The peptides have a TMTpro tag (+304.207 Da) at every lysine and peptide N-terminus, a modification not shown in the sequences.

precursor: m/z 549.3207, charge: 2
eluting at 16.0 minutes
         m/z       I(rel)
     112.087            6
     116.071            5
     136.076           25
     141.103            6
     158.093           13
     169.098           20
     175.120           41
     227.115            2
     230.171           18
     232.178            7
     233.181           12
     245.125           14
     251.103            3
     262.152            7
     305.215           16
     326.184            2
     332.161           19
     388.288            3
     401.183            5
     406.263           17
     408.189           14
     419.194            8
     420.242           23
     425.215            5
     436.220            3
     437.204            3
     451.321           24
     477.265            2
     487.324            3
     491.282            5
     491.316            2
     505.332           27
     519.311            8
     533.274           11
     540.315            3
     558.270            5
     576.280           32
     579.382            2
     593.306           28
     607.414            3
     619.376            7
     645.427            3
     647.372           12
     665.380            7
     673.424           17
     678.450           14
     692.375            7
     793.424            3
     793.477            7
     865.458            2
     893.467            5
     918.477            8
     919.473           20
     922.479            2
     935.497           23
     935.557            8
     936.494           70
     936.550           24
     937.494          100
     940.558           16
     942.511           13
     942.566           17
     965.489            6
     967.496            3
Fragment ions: 175.120 y1 +R, 262.152 y2 +S, 425.215 y3 +Y, 593.306 y5 +PA, 692.375 y6 +V, 406.263 b1 +T, 505.332 b2 +V, 673.424 b4 +PA, 158.093 y1-17, 245.125 y2-17, 408.189 y3-17, 576.280 y5-17, 487.324 b2-18, 645.427 a4, 540.315 p-18(2+), 332.161 int. PAY, 419.194 int. PAYS, 112.087 Imm-R-17, 136.076 Imm-Y, 305.215 tag ion
Putative peptide: TVPAYSR
ID confidence: 99%
Next best: none in contention
Modifications: only the fixed ones
Molecular formula: C43[13C]7H81N11[15N]2O14
Calculated mass: 1096.6201 Da
Precursor error: +6.1 ppm
Explained intensity: 36%
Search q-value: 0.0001
Organism: Mus musculus
Order taken from the database: P3-A4

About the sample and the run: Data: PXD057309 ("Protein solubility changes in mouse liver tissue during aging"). Sample organism: Mus musculus. Liver fractions run on short gels, in-gel trypsin digestion, TMT 18-plex labelling, pooled, basic pH reverse-phase offline fractionation, nano C18 acidic LC-MS/MS (90 min) in data-dependent HCD mode. Conditions of this sample: run type: fraction series; material: liver; fraction: 31. Digested with trypsin. The mass spectrometer used was Orbitrap Exploris 480, with HCD as the fragmentation method.